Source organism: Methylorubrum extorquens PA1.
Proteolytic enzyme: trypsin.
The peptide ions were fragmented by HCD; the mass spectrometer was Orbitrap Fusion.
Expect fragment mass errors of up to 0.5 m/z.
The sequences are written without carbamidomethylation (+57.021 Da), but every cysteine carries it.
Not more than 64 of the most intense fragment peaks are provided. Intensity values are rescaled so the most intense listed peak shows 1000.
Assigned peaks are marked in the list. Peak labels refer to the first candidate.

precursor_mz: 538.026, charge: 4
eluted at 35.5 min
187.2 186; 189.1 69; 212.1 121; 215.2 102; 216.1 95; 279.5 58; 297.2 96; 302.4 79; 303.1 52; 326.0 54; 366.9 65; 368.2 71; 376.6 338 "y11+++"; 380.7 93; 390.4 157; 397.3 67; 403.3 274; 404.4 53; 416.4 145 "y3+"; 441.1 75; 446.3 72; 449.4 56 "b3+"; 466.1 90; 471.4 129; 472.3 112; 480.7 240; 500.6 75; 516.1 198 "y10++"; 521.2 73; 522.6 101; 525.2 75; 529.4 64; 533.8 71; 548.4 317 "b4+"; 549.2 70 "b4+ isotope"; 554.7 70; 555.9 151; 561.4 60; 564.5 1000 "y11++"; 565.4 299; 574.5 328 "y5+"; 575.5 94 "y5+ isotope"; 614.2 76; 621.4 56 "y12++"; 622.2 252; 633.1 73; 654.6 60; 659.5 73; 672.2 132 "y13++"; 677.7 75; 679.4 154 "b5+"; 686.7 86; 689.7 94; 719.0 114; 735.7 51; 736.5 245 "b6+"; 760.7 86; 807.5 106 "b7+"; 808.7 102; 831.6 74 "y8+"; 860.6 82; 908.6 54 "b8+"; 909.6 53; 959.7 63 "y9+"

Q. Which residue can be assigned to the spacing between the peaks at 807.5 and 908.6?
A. A difference of 101.1 is observed; it matches threonine (T), residue mass 101.0.

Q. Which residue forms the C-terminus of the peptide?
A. That is lysine (K).

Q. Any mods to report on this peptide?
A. No reportable modification.

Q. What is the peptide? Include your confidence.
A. YREVMGATNPAQAADGTIRK - near certain, 99%

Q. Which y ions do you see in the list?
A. y3, y5, y8, y9, y10, y11, y12 and y13.

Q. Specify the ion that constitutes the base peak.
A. Identity of m/z 564.5: y11++ - the last 11 residues (PAQAADGTIRK), charge 2+.

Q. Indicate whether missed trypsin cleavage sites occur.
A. Yes; the enzyme missed 2, after R2 and R19.

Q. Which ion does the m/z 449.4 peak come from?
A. Ion b3+ is the peak at m/z 449.4: the first 3 residues (YRE), charge 1+.